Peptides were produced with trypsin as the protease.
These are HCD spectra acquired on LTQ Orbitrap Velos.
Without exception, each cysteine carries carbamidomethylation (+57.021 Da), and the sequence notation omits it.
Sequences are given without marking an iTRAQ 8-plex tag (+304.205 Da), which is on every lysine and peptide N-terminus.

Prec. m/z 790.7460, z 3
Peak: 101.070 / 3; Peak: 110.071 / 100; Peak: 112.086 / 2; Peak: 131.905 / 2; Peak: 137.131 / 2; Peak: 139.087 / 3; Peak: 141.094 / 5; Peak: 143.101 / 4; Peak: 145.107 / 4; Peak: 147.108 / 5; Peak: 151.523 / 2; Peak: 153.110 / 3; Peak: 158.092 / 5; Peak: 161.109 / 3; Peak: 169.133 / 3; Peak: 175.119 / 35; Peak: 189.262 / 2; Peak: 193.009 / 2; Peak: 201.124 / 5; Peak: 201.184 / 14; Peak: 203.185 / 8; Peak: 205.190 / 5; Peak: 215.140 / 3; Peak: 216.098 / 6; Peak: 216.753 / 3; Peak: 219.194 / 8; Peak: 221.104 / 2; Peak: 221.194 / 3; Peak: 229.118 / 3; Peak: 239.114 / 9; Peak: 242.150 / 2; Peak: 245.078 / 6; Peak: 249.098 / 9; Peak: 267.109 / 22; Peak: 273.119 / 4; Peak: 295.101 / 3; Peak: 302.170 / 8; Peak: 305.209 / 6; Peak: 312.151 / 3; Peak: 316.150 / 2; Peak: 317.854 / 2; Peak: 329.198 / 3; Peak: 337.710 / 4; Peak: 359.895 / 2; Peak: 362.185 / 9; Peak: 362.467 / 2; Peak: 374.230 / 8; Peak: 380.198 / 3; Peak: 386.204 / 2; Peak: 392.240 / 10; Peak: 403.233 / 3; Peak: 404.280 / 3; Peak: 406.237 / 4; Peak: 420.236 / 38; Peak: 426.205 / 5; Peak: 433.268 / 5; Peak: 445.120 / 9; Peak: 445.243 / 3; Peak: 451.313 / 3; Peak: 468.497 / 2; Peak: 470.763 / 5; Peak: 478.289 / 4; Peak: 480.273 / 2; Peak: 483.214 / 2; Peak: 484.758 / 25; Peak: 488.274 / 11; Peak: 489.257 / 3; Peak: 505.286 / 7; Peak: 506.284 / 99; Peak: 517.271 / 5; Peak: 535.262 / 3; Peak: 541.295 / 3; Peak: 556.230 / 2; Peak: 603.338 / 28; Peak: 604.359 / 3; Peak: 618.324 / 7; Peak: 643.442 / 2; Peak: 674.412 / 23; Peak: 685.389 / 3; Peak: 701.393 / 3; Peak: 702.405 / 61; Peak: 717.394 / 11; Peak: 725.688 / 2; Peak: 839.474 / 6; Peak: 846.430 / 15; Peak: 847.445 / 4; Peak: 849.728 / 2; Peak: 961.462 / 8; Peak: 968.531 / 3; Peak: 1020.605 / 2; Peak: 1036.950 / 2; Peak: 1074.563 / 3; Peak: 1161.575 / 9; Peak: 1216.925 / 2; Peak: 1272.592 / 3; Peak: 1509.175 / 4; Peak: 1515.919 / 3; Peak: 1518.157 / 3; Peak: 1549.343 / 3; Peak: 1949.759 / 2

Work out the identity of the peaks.
110.071 [immonium H]; 506.284 [b2]; 702.405 [b4]; 420.236 [b5 2+]; 175.119 [y1]; 603.338 [b3]; 484.758 [b6 2+]; 674.412 [a4]; 267.109 [int(HE)]; 846.430 [y7]; 488.274 [b2-H2O]; 717.394 [y6]; 392.240 [b1]; 239.114 [int(HE-CO)]; 362.185 [int(HEI-H2O)]; 1161.575 [y10]; 249.098 [int(HE-H2O)]; 961.462 [y8]; 618.324 [y5]; 245.078 [int(DE)]; 839.474 [b5]; 216.098 [int(QS)]; 305.209 [intact tag]; 158.092 [y1-NH3]; 517.271 [y4]; 201.124 [int(SL)]; 478.289 [a2]; 273.119 [y2-NH3]; 847.445 [y7 isotope]; 380.198 [int(HEI)]; 101.070 [immonium Q]; 685.389 [b4-NH3]; 229.118 [int(LD)]; 1074.563 [y9]; 968.531 [b6]; 403.233 [y3]; 541.295 [b7 2+]; 1272.592 [y11-NH3]; 489.257 [b2-NH3]; 112.086 [immonium R-NH3]; 242.150 [int(IQ)]; 386.204 [y3-NH3]; 316.150 [int(SLD)]

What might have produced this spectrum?
SNPVHEIQSLDEVTNLDR
Probability: 99%

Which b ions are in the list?
b1, b2, b3, b4, b5, b6 and b7.

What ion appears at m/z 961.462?
The ion y8 accounts for m/z 961.462: the last 8 residues (DEVTNLDR), charge 1+.